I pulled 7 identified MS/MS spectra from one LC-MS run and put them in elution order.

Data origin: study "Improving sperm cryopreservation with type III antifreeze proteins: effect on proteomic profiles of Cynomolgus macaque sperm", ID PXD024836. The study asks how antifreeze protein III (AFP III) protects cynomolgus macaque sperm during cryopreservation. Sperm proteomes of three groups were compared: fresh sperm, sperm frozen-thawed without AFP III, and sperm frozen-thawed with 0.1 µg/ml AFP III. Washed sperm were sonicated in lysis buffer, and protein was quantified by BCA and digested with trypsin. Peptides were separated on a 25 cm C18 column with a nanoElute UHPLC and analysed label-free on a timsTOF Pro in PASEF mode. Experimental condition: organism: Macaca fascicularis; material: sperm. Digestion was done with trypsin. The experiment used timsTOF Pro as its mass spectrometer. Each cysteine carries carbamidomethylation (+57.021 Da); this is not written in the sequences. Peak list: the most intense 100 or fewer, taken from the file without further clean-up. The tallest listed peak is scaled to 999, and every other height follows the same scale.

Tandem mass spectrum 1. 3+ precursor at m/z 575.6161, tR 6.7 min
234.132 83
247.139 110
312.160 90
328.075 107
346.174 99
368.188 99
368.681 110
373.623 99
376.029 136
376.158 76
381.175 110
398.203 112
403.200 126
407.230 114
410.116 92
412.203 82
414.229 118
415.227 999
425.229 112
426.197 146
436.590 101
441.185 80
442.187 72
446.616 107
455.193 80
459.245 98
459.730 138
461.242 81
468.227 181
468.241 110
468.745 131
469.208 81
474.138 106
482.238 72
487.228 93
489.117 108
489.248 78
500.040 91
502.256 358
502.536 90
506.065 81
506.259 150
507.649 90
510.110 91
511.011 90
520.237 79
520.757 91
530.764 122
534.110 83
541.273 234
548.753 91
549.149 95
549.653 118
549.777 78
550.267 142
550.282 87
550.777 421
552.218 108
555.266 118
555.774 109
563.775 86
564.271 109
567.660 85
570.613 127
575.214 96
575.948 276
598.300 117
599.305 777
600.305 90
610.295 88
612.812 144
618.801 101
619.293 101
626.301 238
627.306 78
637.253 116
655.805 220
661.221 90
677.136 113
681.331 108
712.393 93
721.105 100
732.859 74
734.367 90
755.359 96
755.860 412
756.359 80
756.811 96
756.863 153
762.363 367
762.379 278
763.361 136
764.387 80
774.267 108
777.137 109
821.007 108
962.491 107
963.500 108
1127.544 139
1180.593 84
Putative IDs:
1. SKCLHHSIYPSPGNK - secure
Theoretical neutral mass: 1723.8464 Da | Precursor mass error: -11.6 ppm | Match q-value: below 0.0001 | Residues whose order the peaks leave open: S1-K2, S7-I8, P12-G13, N14-K15
Assigned peaks: 376.158 b3, 398.203 y4-17, 415.227 y4, 482.238 b8^2, 489.248 b4, 502.256 y5, 541.273 y10-18^2, 550.282 y10^2, 555.266 b9-17^2, 563.775 b9^2, 564.271 b9^2 isotope, 599.305 y6, 600.305 y6 isotope, 610.295 y11-17^2, 618.801 y11^2, 626.301 b5, 627.306 b5 isotope, 655.805 b11^2, 732.859 b13^2, 755.359 y13^2, 762.379 y7, 962.491 y9, 963.500 b8

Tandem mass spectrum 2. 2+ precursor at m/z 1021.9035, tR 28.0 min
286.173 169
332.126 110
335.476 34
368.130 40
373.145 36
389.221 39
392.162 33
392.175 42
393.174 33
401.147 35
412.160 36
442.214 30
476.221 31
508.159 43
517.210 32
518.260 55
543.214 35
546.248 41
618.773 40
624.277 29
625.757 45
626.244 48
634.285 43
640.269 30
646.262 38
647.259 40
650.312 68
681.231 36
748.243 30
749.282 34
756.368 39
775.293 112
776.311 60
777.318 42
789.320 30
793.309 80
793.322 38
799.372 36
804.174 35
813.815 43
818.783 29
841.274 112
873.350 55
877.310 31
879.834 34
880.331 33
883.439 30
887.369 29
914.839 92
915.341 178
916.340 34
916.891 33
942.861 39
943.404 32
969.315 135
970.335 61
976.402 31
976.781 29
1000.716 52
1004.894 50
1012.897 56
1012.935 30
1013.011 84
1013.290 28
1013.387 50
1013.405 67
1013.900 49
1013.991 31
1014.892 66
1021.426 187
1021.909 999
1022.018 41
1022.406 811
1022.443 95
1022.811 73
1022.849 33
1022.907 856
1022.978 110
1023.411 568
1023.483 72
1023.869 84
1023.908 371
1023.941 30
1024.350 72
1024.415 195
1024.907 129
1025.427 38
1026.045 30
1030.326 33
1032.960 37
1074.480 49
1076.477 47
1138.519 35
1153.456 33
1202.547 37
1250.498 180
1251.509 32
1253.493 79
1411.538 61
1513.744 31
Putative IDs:
1. TIAMESCPALQCCEGCR - secure
Theoretical neutral mass: 2041.8148 Da | Precursor mass error: -10.9 ppm | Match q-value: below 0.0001 | Residues whose order the peaks leave open: T1-I2, S6-C7, A9-L10, C13-E14, G15-R17
Assigned peaks: 286.173 b3, 332.126 int. AME, 392.175 y3, 518.260 a5, 546.248 b5, 625.757 y10^2, 681.231 y5, 749.282 y12^2, 775.293 b7-18, 793.322 b7, 813.815 y13^2, 841.274 y6, 914.839 y15^2, 915.341 y15^2 isotope, 943.404 b9-18, 969.315 y7, 1012.897 p-18^2, 1021.909 p^2, 1022.406 p^2 isotope, 1074.480 b10, 1153.456 y9, 1202.547 b11, 1250.498 y10, 1251.509 y10 isotope

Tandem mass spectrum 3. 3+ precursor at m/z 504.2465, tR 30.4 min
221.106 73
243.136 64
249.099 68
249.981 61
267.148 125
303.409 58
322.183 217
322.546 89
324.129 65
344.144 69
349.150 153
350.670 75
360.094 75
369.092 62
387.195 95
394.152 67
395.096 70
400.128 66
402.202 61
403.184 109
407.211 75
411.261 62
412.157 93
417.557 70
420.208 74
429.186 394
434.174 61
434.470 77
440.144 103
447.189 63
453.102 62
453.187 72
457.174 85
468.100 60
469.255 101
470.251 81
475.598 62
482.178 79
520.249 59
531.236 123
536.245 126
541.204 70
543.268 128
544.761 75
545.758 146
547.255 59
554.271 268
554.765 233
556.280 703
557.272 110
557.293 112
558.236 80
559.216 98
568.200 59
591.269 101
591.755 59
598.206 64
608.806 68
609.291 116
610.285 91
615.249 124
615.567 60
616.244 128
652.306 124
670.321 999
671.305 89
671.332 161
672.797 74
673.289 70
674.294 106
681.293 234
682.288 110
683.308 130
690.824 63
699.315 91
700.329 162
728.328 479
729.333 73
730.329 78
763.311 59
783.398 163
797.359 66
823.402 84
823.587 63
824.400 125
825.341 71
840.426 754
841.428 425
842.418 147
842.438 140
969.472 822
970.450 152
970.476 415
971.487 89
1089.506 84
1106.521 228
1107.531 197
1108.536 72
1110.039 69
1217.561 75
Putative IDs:
1. IYQHEGINSFFR - secure
Theoretical neutral mass: 1509.7365 Da | Precursor mass error: -12.4 ppm | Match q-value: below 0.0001 | Residues whose order the peaks leave open: I1-Q3, F11-R12
Assigned peaks: 322.183 y2, 324.129 int. HEG, 387.195 b3-18, 469.255 y3, 544.761 y9-18^2, 556.280 y4, 652.306 y5-18, 670.321 y5, 671.305 b5, 700.329 a6, 728.328 b6, 729.333 b6 isotope, 783.398 y6, 823.402 b7-18, 840.426 y7, 841.428 y7 isotope, 842.438 y7 2nd isotope, 969.472 y8, 970.476 y8 isotope, 971.487 y8 2nd isotope, 1089.506 y9-17, 1106.521 y9, 1107.531 y9 isotope, 1108.536 y9 2nd isotope, 1217.561 y10-17

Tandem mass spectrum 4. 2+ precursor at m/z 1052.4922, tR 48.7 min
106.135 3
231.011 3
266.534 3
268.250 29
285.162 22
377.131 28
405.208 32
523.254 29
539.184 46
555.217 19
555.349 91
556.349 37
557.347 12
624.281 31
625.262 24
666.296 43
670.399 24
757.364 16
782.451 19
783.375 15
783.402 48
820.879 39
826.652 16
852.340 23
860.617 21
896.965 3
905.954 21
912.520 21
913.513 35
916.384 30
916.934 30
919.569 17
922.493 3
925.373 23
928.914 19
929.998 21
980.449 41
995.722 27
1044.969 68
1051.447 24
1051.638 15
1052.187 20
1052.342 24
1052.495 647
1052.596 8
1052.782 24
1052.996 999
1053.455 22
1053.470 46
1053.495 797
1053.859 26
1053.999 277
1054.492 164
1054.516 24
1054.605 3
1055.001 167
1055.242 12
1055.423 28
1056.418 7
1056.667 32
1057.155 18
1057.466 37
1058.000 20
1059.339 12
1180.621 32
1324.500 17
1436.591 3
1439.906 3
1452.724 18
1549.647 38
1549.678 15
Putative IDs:
1. CSQYLCIMHEINPPITK - probable
Theoretical neutral mass: 2102.9951 Da | Precursor mass error: -12.0 ppm | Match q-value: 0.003 | Residues whose order the peaks leave open: C1-Y4, C6-I7, M8-E10, I11-N12, P13-I15, T16-K17
Assigned peaks: 405.208 int. QYL, 539.184 b4, 555.349 y5, 556.349 y5 isotope, 782.451 y7, 783.402 y13^2, 925.373 b7, 928.914 b15^2, 1052.495 p^2, 1052.996 p^2 isotope, 1053.495 p^2 2nd isotope, 1053.999 p^2 3rd isotope, 1452.724 y12, 1549.647 b12

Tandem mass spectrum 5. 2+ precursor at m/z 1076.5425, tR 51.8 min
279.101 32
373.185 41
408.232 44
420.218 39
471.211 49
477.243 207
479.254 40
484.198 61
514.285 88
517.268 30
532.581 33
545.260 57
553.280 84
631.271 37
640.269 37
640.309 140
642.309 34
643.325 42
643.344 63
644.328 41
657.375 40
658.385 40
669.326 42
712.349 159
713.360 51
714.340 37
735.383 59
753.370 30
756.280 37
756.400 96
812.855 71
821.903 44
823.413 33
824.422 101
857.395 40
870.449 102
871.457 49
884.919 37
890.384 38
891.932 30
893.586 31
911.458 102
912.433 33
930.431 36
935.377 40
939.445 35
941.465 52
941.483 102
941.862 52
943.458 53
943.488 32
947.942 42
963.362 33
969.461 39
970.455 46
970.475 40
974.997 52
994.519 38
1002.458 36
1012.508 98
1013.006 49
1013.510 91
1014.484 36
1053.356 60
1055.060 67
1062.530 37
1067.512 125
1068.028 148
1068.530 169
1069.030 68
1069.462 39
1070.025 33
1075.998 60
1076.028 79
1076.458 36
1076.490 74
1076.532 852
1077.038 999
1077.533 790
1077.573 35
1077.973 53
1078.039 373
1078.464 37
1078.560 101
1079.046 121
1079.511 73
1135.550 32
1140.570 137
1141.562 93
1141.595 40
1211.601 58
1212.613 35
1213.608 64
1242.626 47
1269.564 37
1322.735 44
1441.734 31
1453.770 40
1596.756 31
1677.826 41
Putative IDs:
1. VLTAEELNAAQTSIAYGCIK - secure
Theoretical neutral mass: 2151.0882 Da | Precursor mass error: -8.2 ppm | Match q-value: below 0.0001 | Residues whose order the peaks leave open: V1-L2, T3-E5, C18-K20
Assigned peaks: 420.218 y3, 477.243 y4, 514.285 b5, 640.309 y5, 643.325 b6, 756.400 b7, 824.422 y7, 870.449 b8, 871.457 b8 isotope, 911.458 y8, 941.483 b9, 970.475 y18^2, 994.519 b10-18, 1012.508 y9, 1013.510 y9 isotope, 1068.028 p-17^2, 1068.530 p-17^2 isotope, 1069.030 p-17^2 2nd isotope, 1140.570 y10, 1211.601 y11, 1212.613 y11 isotope, 1441.734 b14

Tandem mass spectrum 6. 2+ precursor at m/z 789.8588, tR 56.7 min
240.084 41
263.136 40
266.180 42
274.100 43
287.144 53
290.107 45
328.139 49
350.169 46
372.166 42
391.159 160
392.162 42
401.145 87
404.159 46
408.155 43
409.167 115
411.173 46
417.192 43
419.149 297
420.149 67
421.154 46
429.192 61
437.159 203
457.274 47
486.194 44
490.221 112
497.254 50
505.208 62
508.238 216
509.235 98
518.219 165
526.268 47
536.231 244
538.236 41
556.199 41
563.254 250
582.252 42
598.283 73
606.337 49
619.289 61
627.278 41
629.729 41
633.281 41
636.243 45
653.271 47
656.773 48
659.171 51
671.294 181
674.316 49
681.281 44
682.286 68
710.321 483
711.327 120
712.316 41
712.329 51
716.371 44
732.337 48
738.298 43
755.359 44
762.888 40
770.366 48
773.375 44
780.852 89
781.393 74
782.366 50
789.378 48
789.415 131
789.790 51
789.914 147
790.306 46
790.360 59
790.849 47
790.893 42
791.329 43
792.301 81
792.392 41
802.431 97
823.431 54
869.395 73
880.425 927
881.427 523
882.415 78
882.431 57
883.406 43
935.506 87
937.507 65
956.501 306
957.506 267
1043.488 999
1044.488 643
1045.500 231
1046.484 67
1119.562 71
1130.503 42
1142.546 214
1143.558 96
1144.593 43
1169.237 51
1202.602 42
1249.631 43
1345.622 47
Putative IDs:
1. EGSYVYGLFMEGAR - probable
Theoretical neutral mass: 1577.7184 Da | Precursor mass error: -9.7 ppm | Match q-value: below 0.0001 | Residues whose order the peaks leave open: E1-S3, G7-L8, M10-R14
Assigned peaks: 263.136 int. YV, 274.100 b3, 350.169 int. SYV, 408.155 int. FME, 409.167 a4, 419.149 b4-18, 420.149 b4-18 isotope, 437.159 b4, 508.238 a5, 518.219 b5-18, 536.231 b5, 563.254 y5, 681.281 b6-18, 710.321 y6, 711.327 y6 isotope, 712.329 y6 2nd isotope, 738.298 b7-18, 780.852 p-18^2, 869.395 b8, 880.425 y8, 881.427 y8 isotope, 882.431 y8 2nd isotope, 1043.488 y9, 1044.488 y9 isotope, 1045.500 y9 2nd isotope, 1142.546 y10, 1143.558 y10 isotope

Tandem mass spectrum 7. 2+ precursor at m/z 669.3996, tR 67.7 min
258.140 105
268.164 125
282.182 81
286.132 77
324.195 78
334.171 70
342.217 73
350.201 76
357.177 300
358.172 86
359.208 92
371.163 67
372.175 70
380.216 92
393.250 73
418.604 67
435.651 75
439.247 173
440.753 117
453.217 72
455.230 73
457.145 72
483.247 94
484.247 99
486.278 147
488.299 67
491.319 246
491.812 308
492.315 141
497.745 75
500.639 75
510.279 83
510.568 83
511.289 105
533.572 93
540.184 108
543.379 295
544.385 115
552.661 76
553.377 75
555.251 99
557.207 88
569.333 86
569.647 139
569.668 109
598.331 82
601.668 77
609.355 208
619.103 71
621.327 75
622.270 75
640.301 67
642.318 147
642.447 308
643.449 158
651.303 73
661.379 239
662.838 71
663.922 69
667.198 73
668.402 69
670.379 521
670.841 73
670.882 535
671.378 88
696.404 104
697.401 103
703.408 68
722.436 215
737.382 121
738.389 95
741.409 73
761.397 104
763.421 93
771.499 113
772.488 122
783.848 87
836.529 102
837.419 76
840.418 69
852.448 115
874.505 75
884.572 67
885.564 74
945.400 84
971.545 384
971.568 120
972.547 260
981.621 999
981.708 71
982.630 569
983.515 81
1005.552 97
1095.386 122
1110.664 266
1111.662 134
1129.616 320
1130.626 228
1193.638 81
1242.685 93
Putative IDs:
1. NLEPIEVAVLLK - secure
Theoretical neutral mass: 1336.7966 Da | Precursor mass error: -8.9 ppm | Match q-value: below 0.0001 | Residues whose order the peaks leave open: N1-L2, A8-K12
Assigned peaks: 357.177 b3, 439.247 int. PIEV, 491.319 y9^2, 543.379 y5, 544.385 y5 isotope, 609.355 int. PIEVAV, 642.447 y6, 643.449 y6 isotope, 771.499 y7, 884.572 y8, 981.621 y9, 982.630 y9 isotope, 1110.664 y10, 1111.662 y10 isotope